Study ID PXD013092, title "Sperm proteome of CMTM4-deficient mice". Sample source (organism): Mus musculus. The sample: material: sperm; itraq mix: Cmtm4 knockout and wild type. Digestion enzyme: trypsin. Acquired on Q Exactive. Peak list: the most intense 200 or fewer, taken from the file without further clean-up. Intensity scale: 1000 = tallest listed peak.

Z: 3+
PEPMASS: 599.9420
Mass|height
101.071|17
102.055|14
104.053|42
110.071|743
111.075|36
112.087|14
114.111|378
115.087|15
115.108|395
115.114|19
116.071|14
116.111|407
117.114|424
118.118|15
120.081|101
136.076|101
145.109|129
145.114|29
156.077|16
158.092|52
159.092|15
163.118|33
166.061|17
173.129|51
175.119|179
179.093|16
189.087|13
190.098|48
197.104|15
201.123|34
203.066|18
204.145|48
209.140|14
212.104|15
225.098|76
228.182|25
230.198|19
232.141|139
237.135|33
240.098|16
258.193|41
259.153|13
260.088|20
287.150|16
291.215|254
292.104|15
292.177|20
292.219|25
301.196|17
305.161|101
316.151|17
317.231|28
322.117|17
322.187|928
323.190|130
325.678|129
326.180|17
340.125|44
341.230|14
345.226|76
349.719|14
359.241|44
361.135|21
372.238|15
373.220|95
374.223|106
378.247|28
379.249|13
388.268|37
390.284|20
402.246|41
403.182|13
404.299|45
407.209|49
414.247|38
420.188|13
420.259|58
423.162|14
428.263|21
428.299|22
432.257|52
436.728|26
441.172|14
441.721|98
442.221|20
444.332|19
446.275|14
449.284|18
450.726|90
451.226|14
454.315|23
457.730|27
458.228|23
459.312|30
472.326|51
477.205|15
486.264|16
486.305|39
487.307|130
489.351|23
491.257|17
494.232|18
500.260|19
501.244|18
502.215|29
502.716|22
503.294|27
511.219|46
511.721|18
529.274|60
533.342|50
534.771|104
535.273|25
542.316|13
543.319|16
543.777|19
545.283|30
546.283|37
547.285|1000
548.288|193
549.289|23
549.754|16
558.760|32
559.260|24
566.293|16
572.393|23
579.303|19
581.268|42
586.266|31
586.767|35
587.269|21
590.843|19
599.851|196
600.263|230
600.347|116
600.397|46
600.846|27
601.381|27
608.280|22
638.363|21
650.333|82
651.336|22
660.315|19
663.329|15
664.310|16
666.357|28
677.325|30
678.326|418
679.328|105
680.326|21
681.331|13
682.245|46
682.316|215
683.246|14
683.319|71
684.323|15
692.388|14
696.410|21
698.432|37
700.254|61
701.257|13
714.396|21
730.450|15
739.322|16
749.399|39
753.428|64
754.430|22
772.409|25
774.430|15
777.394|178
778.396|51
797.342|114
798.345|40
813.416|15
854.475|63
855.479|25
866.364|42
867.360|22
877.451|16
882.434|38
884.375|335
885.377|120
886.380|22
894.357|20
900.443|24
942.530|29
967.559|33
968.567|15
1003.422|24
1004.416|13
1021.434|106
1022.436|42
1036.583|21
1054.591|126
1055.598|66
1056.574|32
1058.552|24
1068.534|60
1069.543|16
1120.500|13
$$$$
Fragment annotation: [(547.285, "b(4)"), (322.187, "y(2)"), (110.071, "imm H"), (117.114, "reporter ion"), (678.326, "b(5)"), (116.111, "reporter ion"), (115.108, "reporter ion"), (114.111, "reporter ion"), (884.375, "y(8)"), (682.316, "y(6)"), (548.288, "b(4) isotope"), (175.119, "y(1)"), (777.394, "b(6)"), (232.141, "b(1)"), (323.190, "y(2) isotope"), (145.109, "tag ion"), (885.377, "y(8) isotope"), (797.342, "y(7)"), (1021.434, "y(9)"), (679.328, "b(5) isotope"), (305.161, "y(2)-NH3"), (120.081, "imm F"), (650.333, "a(5)"), (225.098, "internal-HS"), (345.226, "b(2)"), (683.319, "y(6) isotope"), (529.274, "b(4)-H2O"), (432.257, "b(3)"), (158.092, "y(1)-NH3"), (173.129, "internal-LS-CO"), (778.396, "b(6) isotope"), (204.145, "a(1)"), (511.219, "y(9)++"), (340.125, "internal-HSD"), (866.364, "y(8)-H2O"), (1022.436, "y(9) isotope"), (581.268, "y(5)"), (104.053, "imm M"), (798.345, "y(7) isotope"), (749.399, "a(6)"), (414.247, "b(3)-H2O"), (111.075, "imm H isotope"), (201.123, "internal-LS"), (237.135, "internal-VH"), (558.760, "b(9)++"), (502.215, "y(9)-H2O++"), (317.231, "a(2)"), (457.730, "b(7)++"), (1003.422, "y(9)-H2O"), (559.260, "b(9)++ isotope"), (458.228, "b(7)++ isotope"), (549.289, "b(4) 2nd isotope"), (502.716, "y(9)-H2O++ isotope"), (651.336, "a(5) isotope"), (867.360, "y(8)-H2O isotope"), (886.380, "y(8) 2nd isotope"), (680.326, "b(5) 2nd isotope"), (361.135, "internal-DTSG"), (260.088, "internal-SGD"), (115.114, "reporter ion"), (660.315, "b(5)-H2O"), (511.721, "y(9)++ isotope"), (501.244, "b(8)++"), (494.232, "y(4)"), (203.066, "internal-SD"), (316.151, "internal-LSD"), (322.117, "internal-HSD-H2O"), (664.310, "y(6)-H2O"), (549.754, "b(9)-H2O++"), (118.118, "reporter ion isotope"), (197.104, "internal-HS-CO"), (477.205, "y(4)-NH3"), (684.323, "y(6) 2nd isotope"), (209.140, "internal-VH-CO"), (441.172, "internal-HSDT"), (112.087, "imm R-NH3"), (1120.500, "y(10)"), (681.331, "b(5) 3rd isotope"), (420.188, "y(3)-NH3"), (189.087, "internal-TS")]
Peptide: (+144.10)-SLSDMVHSDTSGDFR, high
PTMs: an iTRAQ 4-plex tag on the N-terminus
Chemical formula: C71[13C]3H116N21[15N]O28S
Error: -4.4 ppm
Matched intensity: 66%
Backbone bonds with an ion: 13 of 14
Protein match: Annexin A13 (Anxa13, Q99JG3)
Protein positions: 295-309
Stretches of unproven order: G12-D13